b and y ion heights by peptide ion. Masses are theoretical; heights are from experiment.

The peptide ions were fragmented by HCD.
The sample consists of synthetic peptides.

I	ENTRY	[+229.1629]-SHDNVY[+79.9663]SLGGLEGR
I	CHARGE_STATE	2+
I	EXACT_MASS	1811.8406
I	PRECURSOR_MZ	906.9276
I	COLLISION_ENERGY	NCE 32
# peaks
175.119/52 "y1+"
232.140/68 "y2+"
317.202/36 "b1+"
361.183/16 "y3+"
454.261/30 "b2+"
474.267/11 "y4+"
531.289/10 "y5+"
569.288/100 "b3+"
588.310/30 "y6+"
670.298/15 "b10++"
683.331/20 "b4+"
701.394/10 "y7+"
748.830/18 "y13++"
782.399/11 "b5+"
788.426/14 "y8+"
1025.429/11 "b6+"
1031.456/16 "y9+"
1130.524/13 "y10+"
1225.545/11 "b8+"
1244.567/57 "y11+"
1282.567/13 "b9+"
1359.594/16 "y12+"
$$$$

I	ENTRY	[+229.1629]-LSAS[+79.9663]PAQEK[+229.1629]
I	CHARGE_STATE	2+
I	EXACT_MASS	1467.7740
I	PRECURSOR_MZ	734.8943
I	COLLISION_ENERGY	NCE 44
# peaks
343.254/100 "b1+"
376.276/88 "y1+"
430.286/98 "b2+"
501.323/39 "b3+"
505.318/40 "y2+"
633.377/33 "y3+"
704.414/16 "y4+"
801.467/59 "y5+"
$$$$

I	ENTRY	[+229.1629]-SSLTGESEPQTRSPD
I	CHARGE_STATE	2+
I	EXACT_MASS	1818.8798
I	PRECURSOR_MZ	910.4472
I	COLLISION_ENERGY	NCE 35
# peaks
231.098/27 "y2+"
317.202/28 "b1+"
318.130/12 "y3+"
404.234/37 "b2+"
474.231/8 "y4+"
517.318/33 "b3+"
575.278/8 "y5+"
618.366/26 "b4+"
675.387/12 "b5+"
703.337/2 "y6+"
751.886/47 "b12++"
795.402/22 "b13++"
800.390/100 "y7+"
804.430/40 "b6+"
843.928/8 "b14++"
891.462/21 "b7+"
929.432/5 "y8+"
1016.464/22 "y9+"
1020.505/76 "b8+"
1117.557/3 "b9+"
1145.507/5 "y10+"
1202.528/21 "y11+"
1245.616/8 "b10+"
1303.576/22 "y12+"
1346.664/3 "b11+"
1416.660/8 "y13+"
1503.692/12 "y14+"
$$$$

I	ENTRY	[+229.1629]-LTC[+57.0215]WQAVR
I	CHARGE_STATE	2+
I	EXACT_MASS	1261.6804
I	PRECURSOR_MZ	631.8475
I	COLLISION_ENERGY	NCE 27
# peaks
175.119/100 "y1+"
274.187/5 "y2+"
343.254/55 "b1+"
345.224/8 "y3+"
444.302/14 "b2+"
473.283/5 "y4+"
604.333/34 "b3+"
659.362/8 "y5+"
790.412/17 "b4+"
819.393/12 "y6+"
918.471/21 "b5+"
920.441/44 "y7+"
989.508/38 "b6+"
1088.576/37 "b7+"
$$$$

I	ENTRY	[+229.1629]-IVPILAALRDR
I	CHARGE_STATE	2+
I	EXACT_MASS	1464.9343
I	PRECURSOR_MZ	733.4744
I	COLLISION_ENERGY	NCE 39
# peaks
175.119/33 "y1+"
290.146/6 "y2+"
343.254/100 "b1+"
442.323/49 "b2+"
512.817/4 "y9++"
539.375/2 "b3+"
562.351/3 "y10++"
588.905/4 "b9++"
646.419/18 "b10++"
652.460/11 "b4+"
765.544/7 "b5+"
814.489/2 "y7+"
836.581/5 "b6+"
907.618/6 "b7+"
1020.702/2 "b8+"
1024.626/12 "y9+"
1123.695/4 "y10+"
1291.830/17 "b10+"
$$$$

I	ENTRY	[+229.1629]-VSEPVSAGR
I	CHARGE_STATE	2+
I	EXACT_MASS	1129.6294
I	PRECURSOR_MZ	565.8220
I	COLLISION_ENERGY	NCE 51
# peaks
175.119/59 "y1+"
232.140/12 "y2+"
303.178/8 "y3+"
329.239/38 "b1+"
390.210/12 "y4+"
416.271/45 "b2+"
489.278/3 "y5+"
545.313/100 "b3+"
586.331/46 "y6+"
642.366/14 "b4+"
741.434/5 "b5+"
802.405/8 "y8+"
$$$$

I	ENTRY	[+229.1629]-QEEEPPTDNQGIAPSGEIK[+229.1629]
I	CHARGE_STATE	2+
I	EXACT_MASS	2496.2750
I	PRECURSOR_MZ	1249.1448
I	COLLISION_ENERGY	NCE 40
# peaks
358.229/49 "b1+"
376.276/66 "y1+"
487.271/56 "b2+"
489.360/35 "y2+"
616.314/84 "b3+"
618.402/7 "y3+"
675.424/18 "y4+"
745.357/100 "b4+"
762.456/9 "y5+"
842.409/18 "b5+"
859.509/93 "y6+"
876.970/6 "y15++"
930.546/49 "y7+"
1040.510/4 "b7+"
1043.630/5 "y8+"
1100.651/16 "y9+"
1155.537/16 "b8+"
1269.580/4 "b9+"
1342.753/7 "y11+"
1397.638/2 "b10+"
1454.660/7 "b11+"
1457.780/2 "y12+"
1567.744/3 "b12+"
1752.933/5 "y15+"
$$$$

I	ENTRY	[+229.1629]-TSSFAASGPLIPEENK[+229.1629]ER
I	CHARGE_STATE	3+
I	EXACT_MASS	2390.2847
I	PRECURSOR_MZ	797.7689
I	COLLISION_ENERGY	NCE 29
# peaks
175.119/8 "y1+"
331.218/6 "b1+"
388.235/6 "y4++"
418.250/4 "b2+"
452.756/8 "y5++"
505.282/6 "b3+"
565.804/40 "y7++"
622.346/6 "y8++"
652.350/10 "b4+"
723.387/19 "b5+"
727.414/6 "y10++"
755.925/6 "y11++"
775.462/4 "y4+"
794.425/17 "b6+"
799.441/4 "y12++"
834.960/4 "y13++"
870.478/4 "y14++"
881.457/15 "b7+"
904.505/4 "y5+"
938.478/52 "b8+"
944.012/2 "y15++"
1031.044/4 "y17++"
1033.548/4 "y6+"
1035.531/2 "b9+"
1109.094/6 "b17++"
1130.600/100 "y7+"
1148.615/21 "b10+"
1243.684/8 "y8+"
1261.699/10 "b11+"
1356.768/2 "y9+"
1453.821/4 "y10+"
1510.843/4 "y11+"
1597.875/2 "y12+"
$$$$

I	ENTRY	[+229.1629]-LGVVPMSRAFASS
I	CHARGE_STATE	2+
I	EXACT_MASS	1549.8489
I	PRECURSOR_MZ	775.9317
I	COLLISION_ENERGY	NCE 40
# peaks
106.050/2 "y1+"
193.082/9 "y2+"
264.119/1 "y3+"
343.254/46 "b1+"
400.276/70 "b2+"
499.344/95 "b3+"
535.323/14 "b8++"
570.842/2 "b9++"
598.413/100 "b4+"
638.326/4 "y6+"
644.376/4 "b10++"
679.894/2 "b11++"
695.465/2 "b5+"
723.410/3 "b12++"
725.358/5 "y7+"
826.506/9 "b6+"
856.398/2 "y8+"
913.538/4 "b7+"
953.451/32 "y9+"
1052.519/12 "y10+"
1151.588/4 "y11+"
1208.609/23 "y12+"
$$$$

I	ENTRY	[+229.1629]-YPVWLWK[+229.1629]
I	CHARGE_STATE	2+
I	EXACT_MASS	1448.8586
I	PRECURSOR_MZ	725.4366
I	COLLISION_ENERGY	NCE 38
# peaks
376.276/47 "y1+"
393.234/100 "b1+"
490.286/10 "b2+"
562.355/61 "y2+"
589.355/21 "b3+"
675.439/28 "y3+"
775.434/15 "b4+"
861.518/24 "y4+"
888.518/10 "b5+"
960.587/4 "y5+"
1057.640/35 "y6+"
1074.597/2 "b6+"
$$$$

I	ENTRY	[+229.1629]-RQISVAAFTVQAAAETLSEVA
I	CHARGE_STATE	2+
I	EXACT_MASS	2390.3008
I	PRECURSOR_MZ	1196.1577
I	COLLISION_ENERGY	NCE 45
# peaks
189.123/9 "y2+"
386.271/22 "b1+"
514.330/9 "b2+"
627.414/7 "b3+"
651.890/30 "b10++"
714.446/13 "b4+"
715.919/100 "b11++"
751.438/39 "b12++"
786.957/17 "b13++"
813.514/14 "b5+"
884.552/29 "b6+"
955.589/55 "b7+"
1102.657/29 "b8+"
1203.705/32 "b9+"
1302.773/25 "b10+"
1430.832/10 "b11+"
$$$$

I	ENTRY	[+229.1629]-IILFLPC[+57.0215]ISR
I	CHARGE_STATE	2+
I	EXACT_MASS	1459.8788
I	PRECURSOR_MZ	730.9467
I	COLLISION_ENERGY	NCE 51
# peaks
175.119/41 "y1+"
262.151/12 "y2+"
343.254/100 "b1+"
375.235/7 "y3+"
456.338/90 "b2+"
535.266/2 "y4+"
569.422/74 "b3+"
632.318/14 "y5+"
716.491/27 "b4+"
745.403/3 "y6+"
829.575/3 "b5+"
892.471/2 "y7+"
1005.555/2 "y8+"
1118.639/1 "y9+"
$$$$

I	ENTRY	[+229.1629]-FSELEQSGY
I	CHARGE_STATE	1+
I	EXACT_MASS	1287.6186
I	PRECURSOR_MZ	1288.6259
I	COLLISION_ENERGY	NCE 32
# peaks
182.081/1 "y1+"
239.103/2 "y2+"
326.135/1 "y3+"
377.239/29 "b1+"
464.271/21 "b2+"
593.313/100 "b3+"
706.397/63 "b4+"
835.440/99 "b5+"
963.498/64 "b6+"
1050.531/30 "b7+"
1107.552/16 "b8+"
$$$$